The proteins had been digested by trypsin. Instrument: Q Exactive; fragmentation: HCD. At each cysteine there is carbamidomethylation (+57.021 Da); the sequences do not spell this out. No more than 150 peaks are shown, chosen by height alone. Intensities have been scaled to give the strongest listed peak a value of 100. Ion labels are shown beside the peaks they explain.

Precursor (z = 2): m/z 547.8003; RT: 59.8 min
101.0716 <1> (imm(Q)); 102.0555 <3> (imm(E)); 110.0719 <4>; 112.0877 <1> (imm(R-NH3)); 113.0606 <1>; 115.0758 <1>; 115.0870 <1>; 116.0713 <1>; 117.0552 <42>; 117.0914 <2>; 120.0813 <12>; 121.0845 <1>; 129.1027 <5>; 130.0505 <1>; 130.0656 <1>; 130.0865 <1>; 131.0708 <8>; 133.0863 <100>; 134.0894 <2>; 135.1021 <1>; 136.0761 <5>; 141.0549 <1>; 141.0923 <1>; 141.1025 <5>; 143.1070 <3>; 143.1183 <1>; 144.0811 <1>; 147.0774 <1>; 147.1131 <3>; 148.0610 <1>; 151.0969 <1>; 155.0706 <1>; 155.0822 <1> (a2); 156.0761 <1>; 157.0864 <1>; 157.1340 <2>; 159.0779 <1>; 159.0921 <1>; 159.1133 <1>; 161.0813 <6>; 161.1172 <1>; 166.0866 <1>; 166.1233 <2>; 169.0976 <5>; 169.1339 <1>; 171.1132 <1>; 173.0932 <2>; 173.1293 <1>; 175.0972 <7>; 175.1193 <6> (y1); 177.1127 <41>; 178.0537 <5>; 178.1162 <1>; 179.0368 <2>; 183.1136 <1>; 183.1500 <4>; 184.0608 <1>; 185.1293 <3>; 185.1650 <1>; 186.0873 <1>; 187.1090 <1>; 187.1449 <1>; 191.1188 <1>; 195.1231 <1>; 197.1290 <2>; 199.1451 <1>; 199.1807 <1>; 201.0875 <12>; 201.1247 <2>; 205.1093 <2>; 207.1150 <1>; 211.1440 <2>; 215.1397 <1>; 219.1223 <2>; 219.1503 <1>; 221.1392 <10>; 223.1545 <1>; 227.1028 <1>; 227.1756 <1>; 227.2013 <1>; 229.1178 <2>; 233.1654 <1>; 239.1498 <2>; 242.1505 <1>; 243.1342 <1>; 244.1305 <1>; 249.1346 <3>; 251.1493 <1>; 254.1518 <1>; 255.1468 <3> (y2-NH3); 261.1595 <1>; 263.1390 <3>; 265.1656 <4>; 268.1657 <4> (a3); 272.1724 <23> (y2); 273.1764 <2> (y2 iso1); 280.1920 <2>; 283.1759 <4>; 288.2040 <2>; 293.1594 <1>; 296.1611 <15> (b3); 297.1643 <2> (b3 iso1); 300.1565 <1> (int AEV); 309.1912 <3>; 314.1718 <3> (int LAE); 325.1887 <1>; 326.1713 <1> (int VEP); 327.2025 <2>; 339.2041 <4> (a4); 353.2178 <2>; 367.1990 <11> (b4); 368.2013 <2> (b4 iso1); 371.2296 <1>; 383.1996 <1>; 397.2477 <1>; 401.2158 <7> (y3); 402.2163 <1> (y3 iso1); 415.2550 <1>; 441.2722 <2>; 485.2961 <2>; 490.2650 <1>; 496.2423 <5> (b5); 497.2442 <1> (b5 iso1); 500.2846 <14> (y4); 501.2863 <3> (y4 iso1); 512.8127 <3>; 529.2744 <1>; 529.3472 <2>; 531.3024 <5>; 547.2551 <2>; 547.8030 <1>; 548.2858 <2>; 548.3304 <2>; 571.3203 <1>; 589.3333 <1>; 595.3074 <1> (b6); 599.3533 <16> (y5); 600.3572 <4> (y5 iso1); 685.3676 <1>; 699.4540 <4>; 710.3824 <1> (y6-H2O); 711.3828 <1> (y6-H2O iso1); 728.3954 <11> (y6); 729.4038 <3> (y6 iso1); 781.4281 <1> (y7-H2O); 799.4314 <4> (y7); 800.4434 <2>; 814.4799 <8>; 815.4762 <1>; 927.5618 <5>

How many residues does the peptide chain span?
10 residues.

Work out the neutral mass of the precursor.
1093.586 Da, i.e. (m/z − 1.00728) × 2.

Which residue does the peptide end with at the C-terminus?
Arginine (R).

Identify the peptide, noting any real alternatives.
* [Gln->pyro-Glu]-QALAEVVEPR, probability 99%

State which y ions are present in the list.
y1, y2, y3, y4, y5, y6 and y7.

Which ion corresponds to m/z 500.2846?
m/z 500.2846 represents y4, namely the last 4 residues (VEPR), charge 1+.

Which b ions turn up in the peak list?
b3, b4, b5 and b6.